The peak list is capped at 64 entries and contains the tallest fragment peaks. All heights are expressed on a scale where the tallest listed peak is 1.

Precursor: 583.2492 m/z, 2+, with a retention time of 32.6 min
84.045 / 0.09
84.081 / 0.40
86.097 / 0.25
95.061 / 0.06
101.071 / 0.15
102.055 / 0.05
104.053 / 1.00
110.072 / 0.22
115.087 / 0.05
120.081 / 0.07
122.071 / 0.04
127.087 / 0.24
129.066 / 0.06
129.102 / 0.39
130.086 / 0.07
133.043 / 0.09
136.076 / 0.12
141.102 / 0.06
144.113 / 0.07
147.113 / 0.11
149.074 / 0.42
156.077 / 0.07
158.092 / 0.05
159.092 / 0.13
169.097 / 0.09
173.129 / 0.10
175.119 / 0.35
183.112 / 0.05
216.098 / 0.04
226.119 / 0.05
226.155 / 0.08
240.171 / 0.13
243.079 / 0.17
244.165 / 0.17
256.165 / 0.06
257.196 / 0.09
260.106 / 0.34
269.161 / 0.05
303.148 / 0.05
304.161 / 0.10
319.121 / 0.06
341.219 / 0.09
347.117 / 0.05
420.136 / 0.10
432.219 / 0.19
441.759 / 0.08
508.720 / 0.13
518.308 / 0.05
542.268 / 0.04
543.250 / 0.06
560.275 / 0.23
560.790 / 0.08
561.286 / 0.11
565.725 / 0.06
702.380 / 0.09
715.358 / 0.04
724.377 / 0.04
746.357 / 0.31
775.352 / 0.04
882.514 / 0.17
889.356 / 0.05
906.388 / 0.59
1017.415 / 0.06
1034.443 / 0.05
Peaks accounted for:
y1	175.119
y2	304.161
y3	432.219
y4	560.275
y5	746.357
y6	906.388
y7	1034.443
b2	260.106
b3	420.136
y1-NH3	158.092
y4-H2O	542.268
y4-NH3	543.250
y6-NH3	889.356
y7-NH3	1017.415
y7-H2O^2+	508.720
b2-NH3	243.079
C(cam)W-CO internal	319.121
C(cam)W internal	347.117
imm(E-H2O)	84.045
imm(Q)	101.071
imm(E)	102.055
imm(M)	104.053
imm(C(cam))	133.043
imm(W)	159.092
Likeliest peptide: MQC(cam)WQQER (99%)
PTMs: carbamidomethylation on C3
Monoisotopic mass: 1164.4804 Da
Mass error: +2.9 ppm
Share of listed intensity explained: 50%
Bonds covered: 7 of 7
Source protein: Ephrin type-A receptor 2 (EPHA2, P29317)
Position in protein: 851-858
Organism: Homo sapiens
Neutral mass: 1164.484 Da

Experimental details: Sampled organism(s): Homo sapiens. The data were collected using HCD fragmentation.